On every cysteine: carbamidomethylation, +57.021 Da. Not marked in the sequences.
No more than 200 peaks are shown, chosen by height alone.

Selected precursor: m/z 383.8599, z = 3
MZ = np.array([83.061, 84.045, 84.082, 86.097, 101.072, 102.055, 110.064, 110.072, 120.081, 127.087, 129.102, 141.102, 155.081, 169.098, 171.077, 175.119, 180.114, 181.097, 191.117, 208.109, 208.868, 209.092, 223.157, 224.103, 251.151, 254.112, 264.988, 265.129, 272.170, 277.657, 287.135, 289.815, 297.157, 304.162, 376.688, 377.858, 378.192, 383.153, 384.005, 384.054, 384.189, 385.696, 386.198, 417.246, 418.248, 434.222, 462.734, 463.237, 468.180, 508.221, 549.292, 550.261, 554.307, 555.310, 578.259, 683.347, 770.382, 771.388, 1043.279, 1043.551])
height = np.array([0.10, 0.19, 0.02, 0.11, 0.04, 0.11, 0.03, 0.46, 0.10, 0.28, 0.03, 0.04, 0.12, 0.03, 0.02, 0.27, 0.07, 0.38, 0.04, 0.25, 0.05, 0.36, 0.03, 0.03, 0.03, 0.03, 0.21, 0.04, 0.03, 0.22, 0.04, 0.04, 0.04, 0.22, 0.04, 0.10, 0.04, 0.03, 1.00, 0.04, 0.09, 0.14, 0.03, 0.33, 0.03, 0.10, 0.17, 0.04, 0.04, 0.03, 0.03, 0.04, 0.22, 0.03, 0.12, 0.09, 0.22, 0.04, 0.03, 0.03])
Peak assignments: H immonium (110.072); b2-NH3+ (209.092); y3+ (417.246); int(PG-CO) (127.087); y1+ (175.119); b2-H2O+ (208.109); y2+ (304.162); y4+ (554.307); y4++ (277.657); y6+ (770.382); E-H2O immonium (84.045); y8++ (462.734); y6++ (385.696); int(PG) (155.081); b6-H2O+ (578.259); L/I immonium (86.097); E immonium (102.055); p-H2O+++ (377.858); y7++ (434.222); y5+ (683.347); a1+ (101.072); y6+ isotope (771.388); b3-H2O+ (265.129); y7+++ (289.815); y2-NH3+ (287.135); y6-H2O++ (376.688); p-H2O+++ isotope (378.192); y8++ isotope (463.237); y6++ isotope (386.198); int(HI-CO) (223.157); int(HI) (251.151); y4+ isotope (555.310); y3+ isotope (418.248)
Proposed peptide: QPGPSEHIER - 99%
Elemental formula: C48H76N16O17
Precursor mass error: +0.4 ppm
Explained intensity: 64%
From protein: Vasodilator-stimulated phosphoprotein (VASP, P50552)
Species: Homo sapiens
Measured neutral mass: 1148.558 Da
Cleavage: one end was not made by the enzyme
Order taken from the database: Q1-P2

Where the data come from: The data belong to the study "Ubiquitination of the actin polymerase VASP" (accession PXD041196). Derived from Homo sapiens. Sample conditions: strain: HEK293; material: immunoprecipitated Myc-VASP gel band; genotype: overexpression of Myc-tagged human VASP; treatment: MG-132; dose: 10 µM; time: 1 h; extract: Myc immunoprecipitation. Protease for the digest: trypsin. Precursors were fragmented using HCD; instrument: Q Exactive HF.